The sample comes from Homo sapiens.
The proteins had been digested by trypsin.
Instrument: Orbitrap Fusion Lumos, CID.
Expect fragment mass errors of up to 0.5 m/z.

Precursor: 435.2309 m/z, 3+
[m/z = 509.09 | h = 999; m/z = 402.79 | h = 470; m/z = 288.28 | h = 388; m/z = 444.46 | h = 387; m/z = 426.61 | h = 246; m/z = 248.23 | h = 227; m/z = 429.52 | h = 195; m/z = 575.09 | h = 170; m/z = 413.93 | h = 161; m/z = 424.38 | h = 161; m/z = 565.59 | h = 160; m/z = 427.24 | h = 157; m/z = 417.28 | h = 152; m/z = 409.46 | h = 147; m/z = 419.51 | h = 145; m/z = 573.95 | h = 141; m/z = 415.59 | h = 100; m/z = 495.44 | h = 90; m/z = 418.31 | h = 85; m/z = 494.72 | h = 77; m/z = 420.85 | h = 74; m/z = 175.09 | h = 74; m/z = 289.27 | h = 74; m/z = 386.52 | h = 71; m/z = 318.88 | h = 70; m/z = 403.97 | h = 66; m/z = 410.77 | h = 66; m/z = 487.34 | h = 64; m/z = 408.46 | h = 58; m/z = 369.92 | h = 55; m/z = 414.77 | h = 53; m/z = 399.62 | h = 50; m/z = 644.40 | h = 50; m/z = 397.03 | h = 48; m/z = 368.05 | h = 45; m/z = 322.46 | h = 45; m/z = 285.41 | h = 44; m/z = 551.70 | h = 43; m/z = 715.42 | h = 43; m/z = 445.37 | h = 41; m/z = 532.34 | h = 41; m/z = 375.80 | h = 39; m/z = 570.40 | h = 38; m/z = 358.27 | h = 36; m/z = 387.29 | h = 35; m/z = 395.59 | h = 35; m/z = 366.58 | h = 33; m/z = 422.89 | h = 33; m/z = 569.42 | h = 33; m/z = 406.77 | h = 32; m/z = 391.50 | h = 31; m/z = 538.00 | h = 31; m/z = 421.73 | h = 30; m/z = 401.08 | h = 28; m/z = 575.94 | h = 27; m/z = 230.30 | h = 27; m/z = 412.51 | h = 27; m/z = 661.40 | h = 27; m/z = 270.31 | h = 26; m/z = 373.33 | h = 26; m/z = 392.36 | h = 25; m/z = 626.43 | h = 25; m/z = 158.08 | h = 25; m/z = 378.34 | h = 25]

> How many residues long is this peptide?
Its length is 8 residues.

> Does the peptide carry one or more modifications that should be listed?
Yes. Modification list: a TMT 6/10/11-plex tag on the N-terminus.

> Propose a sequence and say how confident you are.
(+229.16)-QEREDELR
Confidence in the match: 0.99
Close rivals: n/a

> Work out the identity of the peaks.
y1 = 175.09, y2 = 288.28, y3 = 417.28, y4 = 532.34, y5 = 661.40, y6(2+) = 409.46, b1 = 358.27, b2 = 487.34, b5(2+) = 444.46, b6(2+) = 509.09, b7(2+) = 565.59, precursor-H2O(3+) = 429.52

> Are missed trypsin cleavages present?
1: after R3.

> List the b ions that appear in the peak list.
b1, b2, b5, b6 and b7.

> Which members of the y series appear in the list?
y1, y2, y3, y4, y5 and y6.